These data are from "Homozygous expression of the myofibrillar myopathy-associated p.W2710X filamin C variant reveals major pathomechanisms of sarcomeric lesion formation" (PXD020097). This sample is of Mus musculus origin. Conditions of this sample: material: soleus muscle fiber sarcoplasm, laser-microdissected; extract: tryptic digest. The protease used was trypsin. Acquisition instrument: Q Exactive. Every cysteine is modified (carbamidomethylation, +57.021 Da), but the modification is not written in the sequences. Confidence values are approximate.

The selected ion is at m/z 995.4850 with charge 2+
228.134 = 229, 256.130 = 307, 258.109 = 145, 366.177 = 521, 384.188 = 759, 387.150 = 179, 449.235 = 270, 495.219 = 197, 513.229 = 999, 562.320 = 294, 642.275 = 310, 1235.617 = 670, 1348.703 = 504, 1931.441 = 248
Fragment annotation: y5+ = 449.235, y6+ = 562.320, y12+ = 1235.617, y13+ = 1348.703, b2+ = 256.130, b3+ = 384.188, b4+ = 513.229, b5+ = 642.275, b3-H2O+ = 366.177, b4-H2O+ = 495.219, a2+ = 228.134, internal-QE = 258.109, internal-QEE = 387.150
Plausible peptides:
- (+27.99)-NLQEEISDLTEQLGSTGK | 35%
- something else | 65%